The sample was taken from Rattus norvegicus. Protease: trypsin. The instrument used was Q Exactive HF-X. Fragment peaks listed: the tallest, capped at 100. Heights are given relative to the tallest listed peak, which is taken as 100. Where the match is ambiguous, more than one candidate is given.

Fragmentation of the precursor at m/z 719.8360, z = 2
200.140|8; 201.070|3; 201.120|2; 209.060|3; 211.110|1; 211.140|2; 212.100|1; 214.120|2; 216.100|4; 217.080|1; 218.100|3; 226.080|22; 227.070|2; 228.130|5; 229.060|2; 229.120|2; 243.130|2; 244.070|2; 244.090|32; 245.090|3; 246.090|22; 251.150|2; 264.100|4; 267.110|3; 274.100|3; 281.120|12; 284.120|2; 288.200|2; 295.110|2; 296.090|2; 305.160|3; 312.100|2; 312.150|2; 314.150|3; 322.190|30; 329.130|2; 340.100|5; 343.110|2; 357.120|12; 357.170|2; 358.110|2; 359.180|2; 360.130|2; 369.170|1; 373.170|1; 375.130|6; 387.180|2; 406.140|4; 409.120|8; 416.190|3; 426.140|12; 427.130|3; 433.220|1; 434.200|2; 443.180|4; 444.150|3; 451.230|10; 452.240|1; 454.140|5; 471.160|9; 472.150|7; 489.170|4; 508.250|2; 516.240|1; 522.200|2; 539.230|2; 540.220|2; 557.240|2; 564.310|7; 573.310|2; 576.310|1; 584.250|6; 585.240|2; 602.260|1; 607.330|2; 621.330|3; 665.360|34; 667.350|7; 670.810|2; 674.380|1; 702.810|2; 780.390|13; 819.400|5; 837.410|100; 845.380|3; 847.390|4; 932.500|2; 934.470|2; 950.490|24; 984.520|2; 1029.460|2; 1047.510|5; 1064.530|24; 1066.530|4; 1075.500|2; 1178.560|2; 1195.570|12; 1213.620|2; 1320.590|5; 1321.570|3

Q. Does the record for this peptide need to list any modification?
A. No, there is none to report.

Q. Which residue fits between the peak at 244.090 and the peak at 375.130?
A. A difference of 131.040 is observed; it matches methionine (M), residue mass 131.040.

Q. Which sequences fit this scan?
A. ENMNIGDTIEFR, probability 0.99

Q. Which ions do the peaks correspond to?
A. 216.100: a2 | 217.080: int DT | 226.080: b2-H2O | 227.070: b2-NH3 | 244.090: b2 | 246.090: int NM | 274.100: int GDT | 305.160: y2-NH3 | 322.190: y2 | 357.120: b3-H2O | 358.110: b3-NH3 | 360.130: int NMN | 375.130: b3 | 433.220: y3-H2O | 434.200: y3-NH3 | 451.230: y3 | 471.160: b4-H2O | 472.150: b4-NH3 | 489.170: b4 | 564.310: y4 | 584.250: b5-H2O | 585.240: b5-NH3 | 602.260: b5 | 665.360: y5 | 780.390: y6 | 819.400: y7-H2O | 837.410: y7 | 932.500: y8-H2O | 950.490: y8 | 1047.510: y9-NH3 | 1064.530: y9 | 1178.560: y10-NH3 | 1195.570: y10

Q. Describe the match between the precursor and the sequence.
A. By calculation the m/z is 719.8352, which means an error of +1.1 ppm.

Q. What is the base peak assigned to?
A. That's y7 at m/z 837.410, in other words the last 7 residues (GDTIEFR), charge 1+.

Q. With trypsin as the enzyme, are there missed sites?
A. None were missed.